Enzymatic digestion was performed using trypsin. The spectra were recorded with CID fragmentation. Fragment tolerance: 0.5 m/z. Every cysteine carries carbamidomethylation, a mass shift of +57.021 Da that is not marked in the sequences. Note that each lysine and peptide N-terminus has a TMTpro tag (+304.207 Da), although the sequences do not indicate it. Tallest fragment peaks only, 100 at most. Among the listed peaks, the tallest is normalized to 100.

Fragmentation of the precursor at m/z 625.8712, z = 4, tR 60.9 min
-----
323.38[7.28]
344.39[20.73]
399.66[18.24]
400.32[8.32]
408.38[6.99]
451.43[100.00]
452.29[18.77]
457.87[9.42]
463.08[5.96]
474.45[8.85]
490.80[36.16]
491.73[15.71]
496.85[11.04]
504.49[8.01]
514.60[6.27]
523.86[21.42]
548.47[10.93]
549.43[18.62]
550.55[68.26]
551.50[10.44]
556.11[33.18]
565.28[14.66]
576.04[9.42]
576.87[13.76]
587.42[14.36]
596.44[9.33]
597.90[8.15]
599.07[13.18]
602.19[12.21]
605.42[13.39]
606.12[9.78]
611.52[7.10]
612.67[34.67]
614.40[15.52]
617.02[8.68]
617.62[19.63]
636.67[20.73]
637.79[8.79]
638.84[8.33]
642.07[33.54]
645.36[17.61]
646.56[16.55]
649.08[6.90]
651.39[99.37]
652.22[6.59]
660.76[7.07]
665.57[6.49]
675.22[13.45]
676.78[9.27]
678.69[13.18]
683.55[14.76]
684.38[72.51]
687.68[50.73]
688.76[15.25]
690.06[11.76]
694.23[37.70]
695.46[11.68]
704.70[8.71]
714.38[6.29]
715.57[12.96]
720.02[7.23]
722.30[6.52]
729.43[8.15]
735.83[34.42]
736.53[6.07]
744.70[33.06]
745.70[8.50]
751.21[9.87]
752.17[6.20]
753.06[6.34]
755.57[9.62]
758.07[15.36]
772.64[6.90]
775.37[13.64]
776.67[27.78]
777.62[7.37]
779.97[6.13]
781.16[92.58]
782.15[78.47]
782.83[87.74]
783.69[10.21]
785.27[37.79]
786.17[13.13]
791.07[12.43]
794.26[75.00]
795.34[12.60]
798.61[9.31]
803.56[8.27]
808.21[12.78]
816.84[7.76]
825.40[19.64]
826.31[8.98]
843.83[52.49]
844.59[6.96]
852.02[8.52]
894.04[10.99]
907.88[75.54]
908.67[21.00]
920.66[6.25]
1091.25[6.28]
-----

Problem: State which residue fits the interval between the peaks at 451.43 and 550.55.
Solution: Delta = 99.12; match: valine (V) (residue mass 99.07).

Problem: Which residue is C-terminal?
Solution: Lysine (K).

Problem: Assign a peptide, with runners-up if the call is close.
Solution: EDKELYTVVQHVK - high, 99%

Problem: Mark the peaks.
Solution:
y1: 451.43
y2: 550.55
y3: 687.68
y4²⁺: 408.38
b2: 549.43
b4²⁺: 556.11
b5²⁺: 612.67
b6²⁺: 694.23
b7²⁺: 744.70
b8²⁺: 794.26
b9²⁺: 843.83
b10²⁺: 907.88
b11³⁺: 651.39
b12³⁺: 684.38
y4-NH3: 798.61
b8-H2O²⁺: 785.27
y1 iso1: 452.29
y2 iso1: 551.50
y3 iso1: 688.76

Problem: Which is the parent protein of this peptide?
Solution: Wings apart-like protein homolog (WAPL, Q7Z5K2), residues 628 to 640.

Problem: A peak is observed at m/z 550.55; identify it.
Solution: m/z 550.55 is y2: the last 2 residues (VK), charge 1+.